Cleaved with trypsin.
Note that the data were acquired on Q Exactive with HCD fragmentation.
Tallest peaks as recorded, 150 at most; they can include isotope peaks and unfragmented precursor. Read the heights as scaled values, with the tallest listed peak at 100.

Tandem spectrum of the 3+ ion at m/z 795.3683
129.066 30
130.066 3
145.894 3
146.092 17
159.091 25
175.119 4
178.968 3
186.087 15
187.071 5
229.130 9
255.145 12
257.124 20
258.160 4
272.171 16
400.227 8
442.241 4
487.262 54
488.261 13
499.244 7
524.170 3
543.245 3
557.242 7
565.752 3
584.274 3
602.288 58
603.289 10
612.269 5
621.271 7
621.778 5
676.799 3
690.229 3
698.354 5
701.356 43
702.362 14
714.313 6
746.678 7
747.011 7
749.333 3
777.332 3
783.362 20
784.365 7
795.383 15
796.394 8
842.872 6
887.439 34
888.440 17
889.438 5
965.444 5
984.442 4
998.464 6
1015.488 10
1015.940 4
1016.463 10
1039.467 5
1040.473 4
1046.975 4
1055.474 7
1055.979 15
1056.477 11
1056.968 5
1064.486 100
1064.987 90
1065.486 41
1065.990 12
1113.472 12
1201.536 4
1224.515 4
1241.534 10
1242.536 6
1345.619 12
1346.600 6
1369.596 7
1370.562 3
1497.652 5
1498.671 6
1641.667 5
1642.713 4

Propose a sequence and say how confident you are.
AGQPTSRPEN[Deamidated]GSGEQWVDSGAPR - fairly confident

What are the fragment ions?
- 175.119: y1 +R
- 272.171: y2 +P
- 400.227: y4 +GA
- 487.262: y5 +S
- 602.288: y6 +D
- 701.356: y7 +V
- 887.439: y8 +W
- 1015.488: y9 +Q
- 1345.619: y13
- 965.444: y18²⁺
- 1064.486: y20²⁺ +PT
- 129.066: b2 +AG
- 257.124: b3 +Q
- 698.354: b7
- 1039.467: b10 +PEN[Deamidated]
- 1369.596: b14
- 1497.652: b15 +Q
- 749.333: b15²⁺
- 255.145: y2-NH3
- 584.274: y6-H2O
- 998.464: y9-NH3
- 499.244: y9-H2O²⁺
- 1055.474: y20-H2O²⁺
- 1055.979: y20-NH3²⁺
- 612.269: b13-NH3²⁺
- 676.799: b14-NH3²⁺
- 229.130: a3
- 186.087: GQ internal
- 187.071: GE internal
- 442.241: PTSR internal
- 159.091: imm W
- 488.261: y5 M+1
- 603.289: y6 M+1
- 702.362: y7 M+1
- 888.440: y8 M+1
- 889.438: y8 M+2
- 1040.473: b10 M+1
- 1056.477: y20-NH3²⁺ M+1
- 1064.987: y20²⁺ M+1
- 1065.486: y20²⁺ M+2
- 1065.990: y20²⁺ M+3

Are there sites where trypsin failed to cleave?
No missed sites.

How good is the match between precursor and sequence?
The calculated m/z equals 795.3669; accordingly, the error equals +1.8 ppm.

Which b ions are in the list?
b2, b3, b7, b10, b14 and b15.